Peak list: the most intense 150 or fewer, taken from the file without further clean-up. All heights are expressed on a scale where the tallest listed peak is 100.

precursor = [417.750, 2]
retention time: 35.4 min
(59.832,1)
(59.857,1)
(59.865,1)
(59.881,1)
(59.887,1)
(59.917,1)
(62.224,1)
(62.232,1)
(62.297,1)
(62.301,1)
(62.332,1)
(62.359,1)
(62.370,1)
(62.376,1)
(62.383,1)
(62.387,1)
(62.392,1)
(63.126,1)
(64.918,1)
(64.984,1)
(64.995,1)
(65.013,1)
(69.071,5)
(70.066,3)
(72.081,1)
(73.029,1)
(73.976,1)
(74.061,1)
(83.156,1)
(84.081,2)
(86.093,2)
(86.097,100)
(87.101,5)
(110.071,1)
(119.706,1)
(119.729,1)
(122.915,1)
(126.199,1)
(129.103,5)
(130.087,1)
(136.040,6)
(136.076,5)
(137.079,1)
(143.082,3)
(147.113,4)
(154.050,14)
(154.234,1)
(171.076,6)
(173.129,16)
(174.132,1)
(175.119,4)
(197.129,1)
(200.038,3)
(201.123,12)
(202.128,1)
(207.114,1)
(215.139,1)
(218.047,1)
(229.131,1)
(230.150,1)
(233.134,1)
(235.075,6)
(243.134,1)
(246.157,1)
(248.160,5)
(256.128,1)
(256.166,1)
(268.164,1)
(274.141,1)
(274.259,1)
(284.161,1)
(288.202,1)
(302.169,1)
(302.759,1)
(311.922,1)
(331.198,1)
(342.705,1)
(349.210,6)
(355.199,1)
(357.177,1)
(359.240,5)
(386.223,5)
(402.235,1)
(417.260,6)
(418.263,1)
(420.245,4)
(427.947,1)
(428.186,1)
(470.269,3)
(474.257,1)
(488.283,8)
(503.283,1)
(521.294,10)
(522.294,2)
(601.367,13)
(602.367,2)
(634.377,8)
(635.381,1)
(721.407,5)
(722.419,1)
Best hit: ISITATTK (confidence 98%)
Modified residues: none
Molecular formula: C36H67N9O13
Theoretical neutral mass: 833.4858 Da
Explained intensity: 59%
Bond coverage: 7 of 7
Observed mass: 833.485 Da
Ion assignments: 86.097 [immonium L/I]; 173.129 [a2]; 201.123 [b2]; 521.294 [y5]; 634.377 [y6]; 349.210 [y3]; 248.160 [y2]; 129.103 [y1-H2O]; 721.407 [y7]; 87.101 [immonium L/I M+1]; 147.113 [y1]; 420.245 [y4]; 522.294 [y5 M+1]; 84.081 [immonium K-NH3]; 635.381 [y6 M+1]; 74.061 [immonium T]; 284.161 [int. SIT-H2O]; 402.235 [y4-H2O]; 256.128 [int. TAT-H2O]; 174.132 [a2 M+1]; 197.129 [int. IT-H2O]; 302.169 [int. SIT]; 202.128 [b2 M+1]; 503.283 [y5-H2O]; 331.198 [y3-H2O]; 215.139 [int. IT]; 230.150 [y2-H2O]; 130.087 [y1-NH3]; 274.141 [int. TAT]

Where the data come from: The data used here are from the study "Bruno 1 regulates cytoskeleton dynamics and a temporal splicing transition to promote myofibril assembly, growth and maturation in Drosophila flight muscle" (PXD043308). The sample was sourced from Drosophila melanogaster. Recorded for this sample: material: flight muscle. Digestion of the proteins employed trypsin. The instrument was Q Exactive HF, and the fragmentation method was HCD.